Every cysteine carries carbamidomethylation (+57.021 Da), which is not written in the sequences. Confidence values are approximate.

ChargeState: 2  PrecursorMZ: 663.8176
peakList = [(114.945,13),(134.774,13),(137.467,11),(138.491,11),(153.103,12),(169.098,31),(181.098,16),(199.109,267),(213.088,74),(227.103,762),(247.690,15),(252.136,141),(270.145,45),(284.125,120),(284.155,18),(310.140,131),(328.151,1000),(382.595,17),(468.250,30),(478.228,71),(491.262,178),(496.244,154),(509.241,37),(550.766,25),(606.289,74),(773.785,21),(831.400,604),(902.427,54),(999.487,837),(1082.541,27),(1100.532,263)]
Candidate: PETPAPQN[Deamidated]QTSR
Assignment confidence: 90%
Alternative assignments: PETPAPQNQ[Deamidated]TSR, probability 5%
Too few site-determining ions to place the modification firmly.
Monoisotopic mass: 1325.6212 Da; Explained intensity: 93%; Source protein: Protein Z-dependent protease inhibitor (SERPINA10, Q9UK55); Position in protein: 29-40; Order not fixed by the main ion series: P1-E2, P6-Q7, Q9-R12
Annotated peaks, assuming the first: {"y4": 491.262, "y5": 606.289, "y7": 831.400, "y8": 902.427, "y9": 999.487, "y10": 1100.532, "y10^2": 550.766, "b2": 227.103, "b3": 328.151, "b5": 496.244, "y10-H2O": 1082.541, "b3-H2O": 310.140, "b5-H2O": 478.228, "a2": 199.109, "a5": 468.250, "int. PA": 169.098, "int. TPA-H2O": 252.136, "int. TPA": 270.145}

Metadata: Sampled organism(s): Homo sapiens. Method used for fragmentation: HCD.